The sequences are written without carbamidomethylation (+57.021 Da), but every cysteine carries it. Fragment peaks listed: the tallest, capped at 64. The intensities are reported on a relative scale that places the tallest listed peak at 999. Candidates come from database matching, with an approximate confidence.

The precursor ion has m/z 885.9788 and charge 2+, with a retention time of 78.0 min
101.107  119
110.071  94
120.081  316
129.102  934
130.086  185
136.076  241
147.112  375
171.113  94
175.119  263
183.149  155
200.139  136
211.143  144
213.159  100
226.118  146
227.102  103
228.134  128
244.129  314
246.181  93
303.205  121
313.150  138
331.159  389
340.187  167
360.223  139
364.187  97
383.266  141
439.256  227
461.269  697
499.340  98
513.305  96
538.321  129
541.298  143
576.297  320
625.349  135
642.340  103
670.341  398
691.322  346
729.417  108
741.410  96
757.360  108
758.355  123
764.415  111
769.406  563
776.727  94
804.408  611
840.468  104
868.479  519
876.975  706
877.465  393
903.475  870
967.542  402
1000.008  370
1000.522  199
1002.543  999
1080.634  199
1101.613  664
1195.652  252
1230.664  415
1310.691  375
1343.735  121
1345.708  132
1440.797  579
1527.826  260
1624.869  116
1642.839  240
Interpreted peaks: 1002.543 is y10 | 129.102 is y1-H2O | 903.475 is y9 | 876.975 is precursor-H2O 2+ | 461.269 is y5 | 1101.613 is y11 | 804.408 is y8 | 1440.797 is y14 | 769.406 is b7 | 868.479 is b8 | 1230.664 is y12 | 967.542 is b9 | 670.341 is b6 | 877.465 is precursor-NH3 2+ | 331.159 is b3 | 147.112 is y1 | 1310.691 is b12 | 691.322 is y7 | 576.297 is y6 | 244.129 is b2 | 1527.826 is y15 | 1195.652 is b11 | 1642.839 is y16 | 439.256 is int. PLEV | 1080.634 is b10 | 130.086 is y1-NH3 | 340.187 is int. PLE | 183.149 is int. PL-CO | 226.118 is b2-H2O | 211.143 is int. PL | 541.298 is b5 | 360.223 is y4 | 313.150 is b3-H2O | 538.321 is int. PLEVV | 1343.735 is y13 | 303.205 is y3 | 101.107 is a1 | 764.415 is y15 2+ | 227.102 is b2-NH3 | 642.340 is a6 | 213.159 is int. VI | 741.410 is a7 | 513.305 is a5 | 246.181 is y2
Best match: KDSPLEVVVIN(+0.98)DTGGVK
Chance of being right: 99%
Formula: C77H131N19O28; Intensity explained: 82%; Bonds covered: 16 of 16; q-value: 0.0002; Source protein: Glyceraldehyde-3-phosphate dehydrogenase (AXG93_4577s1050, A0A176W4W7); Location: 91-107; Residues the ladder does not order: none

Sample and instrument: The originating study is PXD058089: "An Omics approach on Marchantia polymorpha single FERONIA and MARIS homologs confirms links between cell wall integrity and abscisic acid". The specimen is from Marchantia polymorpha. Sample conditions: run type: fraction series; material: thallus with rhizoids; pooled conditions: Tak-1, Tak-2, Mpfer-1, Mpmri-1; extract: strong cation exchange fractionation; fraction: SCX fraction 6. Protease: trypsin. Data were collected with HCD fragmentation on Q Exactive Plus.